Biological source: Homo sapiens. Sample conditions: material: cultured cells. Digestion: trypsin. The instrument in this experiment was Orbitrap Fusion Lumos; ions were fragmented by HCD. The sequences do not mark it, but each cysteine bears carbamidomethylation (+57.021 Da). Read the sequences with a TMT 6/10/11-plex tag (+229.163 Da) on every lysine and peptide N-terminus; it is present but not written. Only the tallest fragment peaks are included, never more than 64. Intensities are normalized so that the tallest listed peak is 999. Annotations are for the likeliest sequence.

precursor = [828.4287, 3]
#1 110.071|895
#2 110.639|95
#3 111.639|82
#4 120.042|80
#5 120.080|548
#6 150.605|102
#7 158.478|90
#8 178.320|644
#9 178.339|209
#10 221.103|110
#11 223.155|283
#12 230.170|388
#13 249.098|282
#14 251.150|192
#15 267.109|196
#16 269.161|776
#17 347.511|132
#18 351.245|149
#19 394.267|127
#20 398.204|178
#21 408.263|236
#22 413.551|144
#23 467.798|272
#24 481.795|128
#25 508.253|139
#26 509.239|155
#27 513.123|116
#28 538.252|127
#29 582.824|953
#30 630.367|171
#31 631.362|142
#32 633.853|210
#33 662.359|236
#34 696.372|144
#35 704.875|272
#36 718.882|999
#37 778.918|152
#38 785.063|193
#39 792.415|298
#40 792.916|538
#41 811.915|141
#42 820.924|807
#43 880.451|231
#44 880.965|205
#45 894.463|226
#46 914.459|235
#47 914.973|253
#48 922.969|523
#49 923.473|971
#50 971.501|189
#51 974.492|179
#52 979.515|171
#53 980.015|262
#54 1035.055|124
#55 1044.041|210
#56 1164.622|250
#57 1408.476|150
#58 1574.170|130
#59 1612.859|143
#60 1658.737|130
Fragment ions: 110.071 (H immonium) | 120.080 (F immonium) | 230.170 (cleaved tag) | 249.098 (internal EH-H2O) | 251.150 (y2-H2O) | 267.109 (internal EH) | 269.161 (y2) | 351.245 (b2++) | 398.204 (y3) | 408.263 (b3++) | 481.795 (b4++) | 508.253 (y4-H2O) | 509.239 (y4-NH3) | 582.824 (b6++) | 696.372 (y6) | 718.882 (b9++) | 792.415 (b10++) | 792.916 (b10++ 13C) | 811.915 (b11-H2O++) | 820.924 (b11++) | 894.463 (b12++) | 914.459 (b13-NH3++) | 922.969 (b13++) | 923.473 (b13++ 13C) | 979.515 (b14++) | 980.015 (b14++ 13C)
Sequence: KNNFSDTGNFGFGIQEHI
Confidence: high
Calculated monoisotopic mass: 2482.2647 Da | Matched intensity: 63% | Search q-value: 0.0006 | From protein: Large ribosomal subunit protein uL5 (RPL11, P62913) | Order not fixed by the main ion series: K1-N2, S5-D6, T7-N9, H17-I18